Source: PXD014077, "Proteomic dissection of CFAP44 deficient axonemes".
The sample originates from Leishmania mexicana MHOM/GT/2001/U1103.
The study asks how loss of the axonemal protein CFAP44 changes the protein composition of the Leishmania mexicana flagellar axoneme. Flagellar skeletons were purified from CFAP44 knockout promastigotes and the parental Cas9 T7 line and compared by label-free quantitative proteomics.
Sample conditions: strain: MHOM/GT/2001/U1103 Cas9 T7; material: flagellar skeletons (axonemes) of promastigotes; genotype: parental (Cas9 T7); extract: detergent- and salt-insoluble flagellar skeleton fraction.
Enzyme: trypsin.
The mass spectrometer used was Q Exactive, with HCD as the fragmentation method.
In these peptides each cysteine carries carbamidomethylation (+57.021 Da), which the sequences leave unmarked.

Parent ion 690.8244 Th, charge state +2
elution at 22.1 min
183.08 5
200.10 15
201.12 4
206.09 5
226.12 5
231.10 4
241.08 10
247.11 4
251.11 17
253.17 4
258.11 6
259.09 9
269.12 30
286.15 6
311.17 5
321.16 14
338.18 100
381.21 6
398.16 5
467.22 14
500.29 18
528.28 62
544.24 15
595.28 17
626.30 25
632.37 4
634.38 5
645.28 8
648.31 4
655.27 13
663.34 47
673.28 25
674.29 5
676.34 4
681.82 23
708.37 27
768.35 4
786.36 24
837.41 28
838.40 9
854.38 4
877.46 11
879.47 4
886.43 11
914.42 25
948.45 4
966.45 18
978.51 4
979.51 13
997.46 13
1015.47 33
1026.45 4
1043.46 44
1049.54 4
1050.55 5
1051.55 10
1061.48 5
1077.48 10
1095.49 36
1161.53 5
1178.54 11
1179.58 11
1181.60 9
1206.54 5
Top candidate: EREEELQEYR
Match probability: 99%
Modified residues: none; Molecular formula: C57H89N17O23; Theoretical neutral mass: 1379.6317 Da; Intensity explained: 63%; Source protein: Uncharacterized protein (LMXM_07_0960, E9ALB3); Location: 736-745; Species: Leishmania mexicana; Measured neutral mass: 1379.634 Da
Peaks accounted for:
y2	338.18
b8	1043.46
y8	1095.49
a8	1015.47
b2-NH3	269.12
y6	837.41
y5	708.37
b5	673.28
y9++	626.30
b7	914.42
b6	786.36
precursor-H2O++	681.82
y7	966.45
y4	595.28
b4	544.24
y2-NH3	321.16
y3	467.22
b5-H2O	655.27
a7	886.43
y8-H2O	1077.48
EE-H2O internal	241.08
EE internal	259.09
b2	286.15
QE internal	258.11
b3-NH3	398.16
b9	1206.54
y7-H2O	948.45
b8-NH3	1026.45
b6-H2O	768.35
EE-CO internal	231.10